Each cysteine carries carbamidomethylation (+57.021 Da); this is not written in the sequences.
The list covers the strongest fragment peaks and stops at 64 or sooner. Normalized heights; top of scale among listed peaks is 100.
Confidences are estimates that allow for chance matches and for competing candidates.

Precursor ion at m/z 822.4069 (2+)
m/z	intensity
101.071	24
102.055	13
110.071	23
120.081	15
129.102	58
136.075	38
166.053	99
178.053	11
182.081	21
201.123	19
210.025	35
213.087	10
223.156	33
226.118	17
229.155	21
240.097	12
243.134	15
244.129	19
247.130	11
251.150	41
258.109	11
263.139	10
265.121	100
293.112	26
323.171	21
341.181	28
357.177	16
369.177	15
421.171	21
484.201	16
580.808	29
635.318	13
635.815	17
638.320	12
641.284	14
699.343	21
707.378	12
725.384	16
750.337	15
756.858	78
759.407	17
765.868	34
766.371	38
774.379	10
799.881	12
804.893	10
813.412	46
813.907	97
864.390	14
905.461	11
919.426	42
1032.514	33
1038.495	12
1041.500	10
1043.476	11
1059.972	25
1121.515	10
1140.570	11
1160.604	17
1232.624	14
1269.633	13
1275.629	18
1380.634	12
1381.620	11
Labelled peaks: 101.071 = imm Q | 102.055 = imm E | 247.130 = y_2 | 341.181 = a_4 | 357.177 = y_3-H2O | 369.177 = b_4 | 484.201 = b_5 | 580.808 = y_9^2+ | 635.318 = b_11^2+ | 635.815 = b_11^2+ iso1 | 638.320 = y_10^2+ | 699.343 = b_12^2+ | 707.378 = b_7-H2O | 725.384 = b_7 | 756.858 = b_13^2+ | 759.407 = y_6 | 813.412 = prec-H2O^2+ | 813.907 = prec-NH3^2+ | 919.426 = y_7 | 1032.514 = y_8 | 1041.500 = b_9 | 1140.570 = b_10 | 1160.604 = y_9 | 1269.633 = b_11 | 1275.629 = y_10 | 1380.634 = b_12-NH3
Sequence: [Gln->pyro-Glu]-QGTVDKLCRVEQDL
Confidence: 0.98
Next best: none close
PTMs: cyclisation to pyroglutamate on the N-terminus; Molecular formula: C68H114N20O25S; Precursor mass error: +0.5 ppm; Explained intensity: 41%; Backbone bonds with an ion: 10 of 13; From protein: Syntaxin-binding protein 1 (STXBP1, P61764); Taxon: Homo sapiens; Observed mass: 1642.799 Da

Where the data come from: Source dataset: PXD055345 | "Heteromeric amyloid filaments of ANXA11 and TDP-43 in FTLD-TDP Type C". Species of origin: Homo sapiens. Conditions of this sample: material: prefrontal cortex, sarkosyl-insoluble filament extract; clinical group: FTLD-TDP type C; extract: sarkosyl-insoluble, chymotrypsin digest; fraction: 1. The proteins had been digested by chymotrypsin. The spectra come from Q Exactive Plus, and fragmentation was by HCD.